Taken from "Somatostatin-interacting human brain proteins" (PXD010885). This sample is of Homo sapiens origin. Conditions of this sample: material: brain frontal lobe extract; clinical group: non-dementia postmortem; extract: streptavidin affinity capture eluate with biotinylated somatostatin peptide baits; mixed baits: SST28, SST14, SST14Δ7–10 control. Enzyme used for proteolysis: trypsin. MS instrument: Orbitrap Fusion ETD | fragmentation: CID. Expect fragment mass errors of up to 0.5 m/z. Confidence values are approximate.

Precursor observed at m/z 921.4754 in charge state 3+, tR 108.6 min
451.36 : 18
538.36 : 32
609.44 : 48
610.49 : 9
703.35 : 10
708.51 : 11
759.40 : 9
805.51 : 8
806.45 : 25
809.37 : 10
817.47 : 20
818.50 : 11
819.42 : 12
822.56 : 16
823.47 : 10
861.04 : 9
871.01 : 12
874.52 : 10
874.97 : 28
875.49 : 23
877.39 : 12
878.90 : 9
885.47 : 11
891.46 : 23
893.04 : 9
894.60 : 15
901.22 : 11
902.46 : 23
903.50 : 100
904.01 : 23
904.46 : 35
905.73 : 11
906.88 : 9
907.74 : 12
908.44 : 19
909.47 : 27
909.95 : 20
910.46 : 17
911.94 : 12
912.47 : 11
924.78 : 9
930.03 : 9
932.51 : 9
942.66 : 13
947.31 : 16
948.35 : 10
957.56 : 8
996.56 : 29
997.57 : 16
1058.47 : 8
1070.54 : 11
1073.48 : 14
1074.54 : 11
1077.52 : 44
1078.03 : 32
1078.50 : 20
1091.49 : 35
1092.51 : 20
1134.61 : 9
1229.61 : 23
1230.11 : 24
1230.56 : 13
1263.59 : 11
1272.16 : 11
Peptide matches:
1) MSGDLSSNVTVSVTSSTISSNVASK[iTRAQ8plex] 90%
Monoisotopic mass: 2761.3958 Da
Matched intensity: 31%
Cleavages seen: 9 of 24
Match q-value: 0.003
Species: Homo sapiens
What each peak is: 609.44 is y3; 1077.52 is b22²⁺; 1091.49 is b11; 538.36 is y2; 996.56 is y7; 909.47 is y6; 891.46 is b9; 1092.51 is b11 M+1; 451.36 is y1; 997.57 is y7 M+1; 822.56 is y5; 1073.48 is b11-H2O; 708.51 is y4; 823.47 is y5 M+1; 610.49 is y3 M+1; 805.51 is y5-NH3